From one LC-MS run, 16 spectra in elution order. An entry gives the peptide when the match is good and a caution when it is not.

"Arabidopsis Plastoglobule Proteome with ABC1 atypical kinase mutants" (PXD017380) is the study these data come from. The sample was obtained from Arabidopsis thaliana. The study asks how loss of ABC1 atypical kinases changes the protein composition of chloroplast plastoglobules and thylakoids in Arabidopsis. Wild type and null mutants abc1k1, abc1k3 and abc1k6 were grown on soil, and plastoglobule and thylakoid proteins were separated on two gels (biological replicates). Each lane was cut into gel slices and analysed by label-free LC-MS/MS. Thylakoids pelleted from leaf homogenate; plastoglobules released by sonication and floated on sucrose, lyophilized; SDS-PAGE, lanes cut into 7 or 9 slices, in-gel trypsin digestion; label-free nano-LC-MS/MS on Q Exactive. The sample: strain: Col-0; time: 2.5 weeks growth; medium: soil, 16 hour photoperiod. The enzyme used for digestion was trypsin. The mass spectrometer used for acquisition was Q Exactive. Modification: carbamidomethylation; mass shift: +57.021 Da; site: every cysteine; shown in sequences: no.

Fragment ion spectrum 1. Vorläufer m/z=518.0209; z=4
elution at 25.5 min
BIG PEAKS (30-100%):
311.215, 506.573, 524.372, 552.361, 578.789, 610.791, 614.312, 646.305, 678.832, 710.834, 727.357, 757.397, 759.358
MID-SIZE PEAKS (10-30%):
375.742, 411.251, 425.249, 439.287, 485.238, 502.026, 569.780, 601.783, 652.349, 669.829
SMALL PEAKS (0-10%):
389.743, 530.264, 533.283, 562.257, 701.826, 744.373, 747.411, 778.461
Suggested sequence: RKPGLPEAPTNM[+15.9949]LDDSRR - 90%
Molecular formula: C85H145N29O29S
Precursor error: +3.0 ppm
Explained intensity: 79%
Cleavages seen: 6 of 17
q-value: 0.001
Order taken from the database: R1-L5, T10-D14, D15-R18
Fragment assignments: 610.791 (y10++); 578.789 (y10-CH4SO++); 759.358 (y13++); 646.305 (y11++); 727.357 (y13-CH4SO++); 552.361 (b5); 524.372 (a5); 506.573 (y13+++); 710.834 (y12++); 614.312 (y11-CH4SO++); 678.832 (y12-CH4SO++); 502.026 (precursor-CH4SO++++); 425.249 (b8++); 601.783 (y10-H2O++); 562.257 (y9++); 701.826 (y12-H2O++); 530.264 (y9-CH4SO++); 778.461 (b7); 533.283 (y4); 744.373 (y6-NH3)

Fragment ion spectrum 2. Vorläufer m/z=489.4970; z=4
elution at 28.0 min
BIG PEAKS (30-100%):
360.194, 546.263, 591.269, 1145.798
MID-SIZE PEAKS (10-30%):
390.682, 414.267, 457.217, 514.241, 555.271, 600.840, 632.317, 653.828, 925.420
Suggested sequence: DDLGKGGHELSLTTGNAGGR - 60%
Fragment assignments: 546.263 (b11-H2O++); 360.194 (y4); 555.271 (b11++); 457.217 (y5-NH3); 653.828 (b13-NH3++); 514.241 (y6-NH3); 390.682 (b8++); 632.317 (y7)

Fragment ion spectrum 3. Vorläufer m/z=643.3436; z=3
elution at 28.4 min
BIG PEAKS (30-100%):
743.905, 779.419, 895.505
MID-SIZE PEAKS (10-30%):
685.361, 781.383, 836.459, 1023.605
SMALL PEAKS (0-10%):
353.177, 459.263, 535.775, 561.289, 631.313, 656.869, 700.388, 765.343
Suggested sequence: EGALASSTTSKPLPEVGQR - 90%
Molecular formula: C81H138N24O30
Precursor error: +4.1 ppm
Explained intensity: 86%
Cleavages seen: 8 of 18
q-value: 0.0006
Order taken from the database: E1-L4, T8-S10, P12-L13, P14-E15, V16-R19
Fragment assignments: 895.505 (y8); 779.419 (y15++); 743.905 (y14++); 685.361 (y6); 1023.605 (y9); 353.177 (b4-H2O); 700.388 (y13++); 459.263 (y4); 656.869 (y12++)

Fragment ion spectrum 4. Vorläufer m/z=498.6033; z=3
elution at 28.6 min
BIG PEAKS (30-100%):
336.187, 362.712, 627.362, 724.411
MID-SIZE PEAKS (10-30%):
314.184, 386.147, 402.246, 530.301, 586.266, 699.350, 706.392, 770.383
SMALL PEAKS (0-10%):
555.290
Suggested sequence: SITHM[+15.9949]LAPPQINR - 99%
Molecular formula: C64H108N20O19S
Precursor error: +4.0 ppm
Explained intensity: 87%
Cleavages seen: 6 of 12
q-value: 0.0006
Order taken from the database: S1-M5, I11-R13
Fragment assignments: 724.411 (y6); 627.362 (y5); 362.712 (y6++); 314.184 (y5++); 699.350 (b6); 770.383 (b7); 586.266 (b5); 402.246 (y3); 386.147 (int THM[+15.9949]); 530.301 (y4); 706.392 (b7-CH4SO)

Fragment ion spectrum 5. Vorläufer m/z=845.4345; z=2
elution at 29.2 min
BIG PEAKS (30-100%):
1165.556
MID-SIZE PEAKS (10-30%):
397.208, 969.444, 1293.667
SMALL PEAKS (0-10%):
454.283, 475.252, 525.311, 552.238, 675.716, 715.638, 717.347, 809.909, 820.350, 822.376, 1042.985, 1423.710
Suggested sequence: APVEKPVFMSEEGAAK - 90%
Molecular formula: C75H120N18O24S
Precursor error: +6.0 ppm
Explained intensity: 84%
Cleavages seen: 6 of 15
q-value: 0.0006
Order taken from the database: P2-E4, P6-V7, M9-E11, E12-K16
Fragment assignments: 1165.556 (y11); 397.208 (b4); 1293.667 (y12); 969.444 (y9); 809.909 (y15++); 525.311 (b5); 475.252 (y5); 822.376 (y8)

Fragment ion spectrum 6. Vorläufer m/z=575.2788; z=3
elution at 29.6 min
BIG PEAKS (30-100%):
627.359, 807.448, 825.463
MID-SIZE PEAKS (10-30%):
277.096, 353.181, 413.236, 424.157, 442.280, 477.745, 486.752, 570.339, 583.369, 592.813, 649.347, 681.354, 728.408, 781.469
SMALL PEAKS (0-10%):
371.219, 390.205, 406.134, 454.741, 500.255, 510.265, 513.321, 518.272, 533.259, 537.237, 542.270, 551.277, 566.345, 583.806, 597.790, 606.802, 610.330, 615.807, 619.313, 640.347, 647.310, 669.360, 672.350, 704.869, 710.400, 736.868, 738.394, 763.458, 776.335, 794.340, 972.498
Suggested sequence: unidentified

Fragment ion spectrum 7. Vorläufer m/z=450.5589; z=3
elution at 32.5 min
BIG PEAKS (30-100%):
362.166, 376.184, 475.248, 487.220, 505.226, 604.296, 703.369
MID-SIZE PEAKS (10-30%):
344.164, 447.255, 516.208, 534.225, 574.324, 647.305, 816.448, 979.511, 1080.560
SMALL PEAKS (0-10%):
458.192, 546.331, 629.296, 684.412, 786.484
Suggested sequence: GDPTYLVVENDK - 99%
Molecular formula: C59H92N14O22
Precursor error: +2.8 ppm
Explained intensity: 77%
Cleavages seen: 7 of 11
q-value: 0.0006
Order taken from the database: G1-P3, N10-K12
Fragment assignments: 604.296 (y5); 505.226 (y4); 703.369 (y6); 376.184 (y3); 487.220 (y4-H2O); 979.511 (y8); 647.305 (b6); 1080.560 (y9); 816.448 (y7); 534.225 (b5); 516.208 (b5-H2O); 574.324 (int PTYLV); 458.192 (int VEND); 629.296 (b6-H2O)

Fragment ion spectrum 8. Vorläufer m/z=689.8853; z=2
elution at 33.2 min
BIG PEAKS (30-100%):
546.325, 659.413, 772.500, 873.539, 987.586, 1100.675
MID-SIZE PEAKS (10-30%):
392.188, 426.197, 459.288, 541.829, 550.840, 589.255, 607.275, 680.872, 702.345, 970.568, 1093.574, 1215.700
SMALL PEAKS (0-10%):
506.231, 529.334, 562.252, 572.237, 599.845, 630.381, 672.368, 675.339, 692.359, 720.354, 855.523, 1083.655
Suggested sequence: YDLNTIISSKPK - 99%
Molecular formula: C62H103N15O20
Precursor error: +4.1 ppm
Explained intensity: 91%
Cleavages seen: 8 of 11
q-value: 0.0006
Order taken from the database: S9-K12
Fragment assignments: 659.413 (y6); 987.586 (y9); 772.500 (y7); 873.539 (y8); 546.325 (y5); 1100.675 (y10); 1215.700 (y11); 680.872 (precursor-H2O++); 550.840 (y10++); 589.255 (b5-H2O); 392.188 (b3); 970.568 (y9-NH3); 607.275 (b5); 459.288 (y4); 702.345 (b6-H2O); 541.829 (y10-H2O++); 1083.655 (y10-NH3); 506.231 (b4); 720.354 (b6); 599.845 (y11-NH3++); 855.523 (y8-H2O)

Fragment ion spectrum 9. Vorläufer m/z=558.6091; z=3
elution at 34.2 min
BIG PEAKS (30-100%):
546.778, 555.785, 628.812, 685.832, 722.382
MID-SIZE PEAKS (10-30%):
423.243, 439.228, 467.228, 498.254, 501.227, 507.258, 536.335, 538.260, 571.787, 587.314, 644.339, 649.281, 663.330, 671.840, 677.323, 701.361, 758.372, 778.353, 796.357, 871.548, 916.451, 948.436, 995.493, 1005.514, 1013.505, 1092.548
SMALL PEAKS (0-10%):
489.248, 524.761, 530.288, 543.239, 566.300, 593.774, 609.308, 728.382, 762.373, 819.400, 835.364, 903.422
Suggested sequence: no reliable match

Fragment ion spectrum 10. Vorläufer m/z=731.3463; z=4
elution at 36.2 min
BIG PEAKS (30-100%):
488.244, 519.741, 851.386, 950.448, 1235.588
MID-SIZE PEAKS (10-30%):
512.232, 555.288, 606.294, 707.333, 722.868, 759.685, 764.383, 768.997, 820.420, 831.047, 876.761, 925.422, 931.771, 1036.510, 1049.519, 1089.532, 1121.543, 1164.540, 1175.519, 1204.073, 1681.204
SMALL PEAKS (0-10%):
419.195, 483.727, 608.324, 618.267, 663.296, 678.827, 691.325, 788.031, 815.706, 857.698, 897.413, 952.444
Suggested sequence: no confident match

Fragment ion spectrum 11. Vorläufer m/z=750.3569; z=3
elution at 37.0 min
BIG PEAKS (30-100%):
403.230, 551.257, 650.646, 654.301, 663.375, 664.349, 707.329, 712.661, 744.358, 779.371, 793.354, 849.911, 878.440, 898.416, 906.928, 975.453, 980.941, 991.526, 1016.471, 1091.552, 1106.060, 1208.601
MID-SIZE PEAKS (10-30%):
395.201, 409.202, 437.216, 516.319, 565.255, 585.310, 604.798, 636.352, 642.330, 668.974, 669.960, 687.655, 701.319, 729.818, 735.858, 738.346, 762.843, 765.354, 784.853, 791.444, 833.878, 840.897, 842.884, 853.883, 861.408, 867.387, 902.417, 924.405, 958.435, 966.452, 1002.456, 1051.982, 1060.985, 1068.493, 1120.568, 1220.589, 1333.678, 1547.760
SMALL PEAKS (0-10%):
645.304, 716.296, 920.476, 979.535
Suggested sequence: no reliable match

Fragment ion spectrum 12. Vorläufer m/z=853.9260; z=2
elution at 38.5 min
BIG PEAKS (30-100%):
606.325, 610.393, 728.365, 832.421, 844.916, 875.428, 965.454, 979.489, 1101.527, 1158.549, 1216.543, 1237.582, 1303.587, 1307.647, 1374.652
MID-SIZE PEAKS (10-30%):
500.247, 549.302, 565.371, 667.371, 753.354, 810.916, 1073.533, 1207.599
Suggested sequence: RLDDIDFPEGPFGTK - 90%
Molecular formula: C77H115N19O25
Precursor error: +3.7 ppm
Explained intensity: 69%
Cleavages seen: 5 of 14
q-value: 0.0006
Order taken from the database: R1-D4, I5-D6, P8-E9, P11-K15
Fragment assignments: 728.365 (b6); 832.421 (y8); 1158.549 (b10); 844.916 (precursor-H2O++); 875.428 (b7); 606.325 (y6); 1237.582 (b11-H2O); 979.489 (y9); 1101.527 (b9); 500.247 (b4); 1207.599 (y11); 1073.533 (a9); 549.302 (y5)

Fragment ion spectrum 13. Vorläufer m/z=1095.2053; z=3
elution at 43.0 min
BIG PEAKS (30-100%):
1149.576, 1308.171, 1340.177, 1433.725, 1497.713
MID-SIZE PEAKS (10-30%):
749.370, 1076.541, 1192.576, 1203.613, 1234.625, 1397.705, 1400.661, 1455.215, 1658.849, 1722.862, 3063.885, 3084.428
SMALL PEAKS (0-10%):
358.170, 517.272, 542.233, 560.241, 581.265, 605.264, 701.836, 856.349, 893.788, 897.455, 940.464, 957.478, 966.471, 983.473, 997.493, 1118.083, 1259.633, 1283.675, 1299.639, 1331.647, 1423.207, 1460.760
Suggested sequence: EFVDNPNGLFSAQAAPKPPPAMYFITEGM[+15.9949]K - 70%; else EFVDNPNGLFSAQAAPKPPPAM[+15.9949]YFITEGMK - 20%
Fragment assignments for the first candidate: 1340.177 (y25++); 1497.713 (y13); 1308.171 (y25-CH4SO++); 1433.725 (y13-CH4SO); 1149.576 (y21++); 1722.862 (y15); 749.370 (y13++); 1234.625 (y23++); 1400.661 (y12); 1331.647 (y25-NH3++); 897.455 (y16++); 856.349 (b8-NH3); 581.265 (y5); 605.264 (b5)

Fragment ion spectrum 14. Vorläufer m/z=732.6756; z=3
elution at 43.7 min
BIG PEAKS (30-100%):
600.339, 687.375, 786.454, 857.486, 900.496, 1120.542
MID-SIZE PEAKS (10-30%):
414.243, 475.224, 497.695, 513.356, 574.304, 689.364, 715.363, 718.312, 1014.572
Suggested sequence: MYPMDSDYHRRGLVANDR - 60%
Fragment assignments: 687.375 (y6); 900.496 (y8); 718.312 (b11-NH3++); 574.304 (y5); 475.224 (y4)

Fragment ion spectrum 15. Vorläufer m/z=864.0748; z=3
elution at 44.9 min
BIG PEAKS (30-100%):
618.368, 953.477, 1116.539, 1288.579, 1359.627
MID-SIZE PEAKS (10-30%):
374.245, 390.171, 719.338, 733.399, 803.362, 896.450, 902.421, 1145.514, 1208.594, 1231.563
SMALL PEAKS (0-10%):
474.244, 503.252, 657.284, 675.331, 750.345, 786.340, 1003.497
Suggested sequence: SEIPEYLNGEVAGDYGYDPFGLGK - 90%
Molecular formula: C118H168N26O40
Precursor error: +4.4 ppm
Explained intensity: 82%
Cleavages seen: 10 of 23
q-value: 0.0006
Order taken from the database: S1-Y6, L7-V11, P19-F20, G21-K24
Fragment assignments: 618.368 (y6); 953.477 (y9); 1359.627 (b13); 1288.579 (y12); 1116.539 (y10); 733.399 (y7); 1231.563 (b11); 374.245 (y4); 896.450 (y8); 390.171 (int PEY); 719.338 (b6); 503.252 (int IPEY)

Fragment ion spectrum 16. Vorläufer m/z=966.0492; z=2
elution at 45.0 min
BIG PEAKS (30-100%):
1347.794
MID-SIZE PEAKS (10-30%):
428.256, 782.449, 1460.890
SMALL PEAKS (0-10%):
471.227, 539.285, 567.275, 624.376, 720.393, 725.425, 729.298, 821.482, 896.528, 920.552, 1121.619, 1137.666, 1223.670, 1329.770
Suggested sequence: GLANDLPLELIGTPVPPSK - 90%
Molecular formula: C88H147N21O27
Precursor error: +3.3 ppm
Explained intensity: 84%
Cleavages seen: 7 of 18
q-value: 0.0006
Order taken from the database: G1-D5, P7-L8, E9-I11, P14-V15, P16-K19
Fragment assignments: 1347.794 (y13); 428.256 (y4); 1460.890 (y14); 782.449 (y8); 624.376 (y6); 1329.770 (y13-H2O); 1137.666 (y11); 725.425 (y7); 471.227 (b5); 567.275 (b6-NH3)